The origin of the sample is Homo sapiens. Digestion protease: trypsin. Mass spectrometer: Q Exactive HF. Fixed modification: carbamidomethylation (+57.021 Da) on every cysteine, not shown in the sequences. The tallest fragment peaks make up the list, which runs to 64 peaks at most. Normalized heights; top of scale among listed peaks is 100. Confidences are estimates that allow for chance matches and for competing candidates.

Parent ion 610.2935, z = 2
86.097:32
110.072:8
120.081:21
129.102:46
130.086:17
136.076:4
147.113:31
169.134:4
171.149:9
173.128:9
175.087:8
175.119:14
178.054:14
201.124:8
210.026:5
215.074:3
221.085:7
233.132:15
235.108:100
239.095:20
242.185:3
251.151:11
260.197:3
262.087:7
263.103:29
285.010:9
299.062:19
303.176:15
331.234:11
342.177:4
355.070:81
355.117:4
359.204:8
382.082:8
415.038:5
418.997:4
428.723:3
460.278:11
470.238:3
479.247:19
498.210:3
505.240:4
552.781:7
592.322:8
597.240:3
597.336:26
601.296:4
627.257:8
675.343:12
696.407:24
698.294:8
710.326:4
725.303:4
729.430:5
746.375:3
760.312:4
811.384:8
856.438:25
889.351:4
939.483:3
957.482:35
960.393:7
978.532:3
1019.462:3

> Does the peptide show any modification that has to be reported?
Yes. What should be reported: deamidation on Q7.

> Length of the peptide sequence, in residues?
Peptide length = 10 residues.

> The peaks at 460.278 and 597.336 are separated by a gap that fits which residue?
A residue mass of 137.059, that of histidine (H), matches the observed gap of 137.058.

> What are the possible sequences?
DFTCVHQ[+0.9840]ALK
ID confidence: high

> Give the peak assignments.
{"86.097": "imm(L/I)", "110.072": "imm(H)", "120.081": "imm(F)", "129.102": "y(1)-H2O", "130.086": "y(1)-NH3", "147.113": "y(1)", "235.108": "a(2)", "242.185": "y(2)-H2O", "260.197": "y(2)", "262.087": "int. TC", "263.103": "b(2)", "331.234": "y(3)", "428.723": "y(7)^2", "460.278": "y(4)", "470.238": "y(8)-H2O^2", "479.247": "y(8)^2", "552.781": "y(9)^2", "597.336": "y(5)", "696.407": "y(6)", "760.312": "b(6)", "856.438": "y(7)", "889.351": "b(7)", "939.483": "y(8)-H2O", "957.482": "y(8)", "960.393": "b(8)"}